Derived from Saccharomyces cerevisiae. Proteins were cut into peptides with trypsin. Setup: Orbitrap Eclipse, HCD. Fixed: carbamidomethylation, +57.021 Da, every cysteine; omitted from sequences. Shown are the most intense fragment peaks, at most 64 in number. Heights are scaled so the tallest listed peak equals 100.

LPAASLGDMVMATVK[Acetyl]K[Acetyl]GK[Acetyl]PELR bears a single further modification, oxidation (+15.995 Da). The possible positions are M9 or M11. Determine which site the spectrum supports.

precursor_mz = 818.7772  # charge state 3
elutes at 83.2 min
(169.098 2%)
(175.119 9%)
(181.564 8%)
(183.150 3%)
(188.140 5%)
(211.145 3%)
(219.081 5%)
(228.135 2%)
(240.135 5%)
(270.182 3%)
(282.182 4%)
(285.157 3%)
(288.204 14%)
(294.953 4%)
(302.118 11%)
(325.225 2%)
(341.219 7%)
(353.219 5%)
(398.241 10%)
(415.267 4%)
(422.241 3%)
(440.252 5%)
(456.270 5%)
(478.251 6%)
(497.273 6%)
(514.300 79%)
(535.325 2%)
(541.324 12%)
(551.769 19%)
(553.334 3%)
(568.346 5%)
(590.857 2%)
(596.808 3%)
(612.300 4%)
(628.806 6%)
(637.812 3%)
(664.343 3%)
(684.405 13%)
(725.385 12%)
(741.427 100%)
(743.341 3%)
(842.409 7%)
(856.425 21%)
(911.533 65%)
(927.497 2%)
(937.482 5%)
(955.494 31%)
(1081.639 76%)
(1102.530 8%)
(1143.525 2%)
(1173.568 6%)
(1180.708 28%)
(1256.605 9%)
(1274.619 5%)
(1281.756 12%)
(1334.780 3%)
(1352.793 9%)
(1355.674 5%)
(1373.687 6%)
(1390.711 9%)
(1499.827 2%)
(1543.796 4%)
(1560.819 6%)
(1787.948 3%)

LPAASLGDMVM[Oxidation]ATVK[Acetyl]K[Acetyl]GK[Acetyl]PELR, modified at M11. There is a fit between b9 at 856.425, b10 at 955.494 and y12 at 1499.827 and M11, and none between b9 at 856.425, b10 at 955.494 and y12 at 1499.827 and M9.

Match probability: 90%
Peak assignments:
169.098,internal PA
175.119,y1
183.150,a2
211.145,b2
219.081,internal M[Oxidation]A
228.135,internal K[Acetyl]G
240.135,internal PAA
270.182,internal VK[Acetyl]
282.182,b3
288.204,y2
325.225,a4
341.219,internal K[Acetyl]K[Acetyl]
353.219,b4
398.241,internal K[Acetyl]K[Acetyl]G
422.241,b5-H2O
440.252,b5
456.270,y7++
497.273,y4-NH3
514.300,y4
535.325,b6-H2O
541.324,y8++
553.334,b6
568.346,internal K[Acetyl]K[Acetyl]GK[Acetyl]
590.857,y9++
684.405,y5
725.385,b8
741.427,y6
856.425,b9
911.533,y7
927.497,a10
937.482,b10-H2O
955.494,b10
1081.639,y8
1102.530,b11
1173.568,b12
1180.708,y9
1256.605,b13-H2O
1274.619,b13
1281.756,y10
1334.780,y11-H2O
1352.793,y11
1355.674,b14-H2O
1373.687,b14
1499.827,y12
1543.796,b15